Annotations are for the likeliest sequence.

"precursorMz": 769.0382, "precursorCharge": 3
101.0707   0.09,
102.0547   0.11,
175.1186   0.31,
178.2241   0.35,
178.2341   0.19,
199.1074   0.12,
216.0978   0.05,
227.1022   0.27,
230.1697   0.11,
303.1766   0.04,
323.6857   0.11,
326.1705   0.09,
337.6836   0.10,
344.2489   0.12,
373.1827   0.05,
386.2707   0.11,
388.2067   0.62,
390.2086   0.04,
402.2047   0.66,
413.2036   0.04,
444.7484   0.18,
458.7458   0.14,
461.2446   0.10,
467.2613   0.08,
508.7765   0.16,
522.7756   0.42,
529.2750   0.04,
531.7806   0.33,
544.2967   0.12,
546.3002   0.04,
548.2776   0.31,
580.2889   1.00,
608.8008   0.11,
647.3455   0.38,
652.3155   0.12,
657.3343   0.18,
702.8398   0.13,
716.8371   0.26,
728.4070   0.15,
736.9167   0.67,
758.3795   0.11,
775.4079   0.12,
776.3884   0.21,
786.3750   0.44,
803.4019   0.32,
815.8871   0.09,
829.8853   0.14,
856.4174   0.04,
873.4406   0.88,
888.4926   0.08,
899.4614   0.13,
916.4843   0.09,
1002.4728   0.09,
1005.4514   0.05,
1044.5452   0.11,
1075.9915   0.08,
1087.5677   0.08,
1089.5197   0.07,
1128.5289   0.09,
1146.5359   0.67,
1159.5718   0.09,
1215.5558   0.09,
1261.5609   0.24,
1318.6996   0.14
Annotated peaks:
101.0707,Q immonium
102.0547,E immonium
175.1186,y(1)
199.1074,int. EP-CO
216.0978,int. SQ
227.1022,int. EP
230.1697,intact tag
303.1766,y(2)
326.1705,int. PEV
337.6836,b(3)^2
373.1827,y(3)-NH3
386.2707,b(1)
390.2086,y(3)
402.2047,b(4)^2
413.2036,int. PEVS
458.7458,b(5)^2
461.2446,y(4)
522.7756,b(6)^2
529.2750,b(2)-NH3
546.3002,b(2)
548.2776,y(5)
580.2889,b(7)^2
608.8008,b(8)^2
647.3455,y(6)
652.3155,b(9)^2
657.3343,b(3)-NH3
716.8371,b(10)^2
758.3795,y(7)-H2O
775.4079,a(4)
776.3884,y(7)
786.3750,b(4)-NH3
803.4019,b(4)
829.8853,b(12)^2
856.4174,y(8)-NH3
873.4406,y(8)
888.4926,a(5)
899.4614,b(5)-NH3
916.4843,b(5)
1044.5452,b(6)
1089.5197,y(10)
1128.5289,y(11)-H2O
1146.5359,y(11)
1159.5718,b(7)
1261.5609,y(12)
Plausible peptides:
#1 (+229.16)-RC(+57.02)QEIQN(+0.98)GSEPEVSASQR [99%]
Chemical formula: C89[13C]4H154N29[15N]O36S; Theoretical neutral mass: 2304.0967 Da; Precursor error: -1.7 ppm; Protein: Protein SGT1 homolog (Sugt1, B0BN85); Position in protein: 121-138

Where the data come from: Sample origin: Rattus norvegicus. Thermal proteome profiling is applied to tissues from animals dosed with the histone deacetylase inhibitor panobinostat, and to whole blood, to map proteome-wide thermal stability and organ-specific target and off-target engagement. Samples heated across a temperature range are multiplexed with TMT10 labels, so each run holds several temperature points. Protease for the digest: trypsin. Tandem mass spectra were obtained on Q Exactive by means of HCD fragmentation.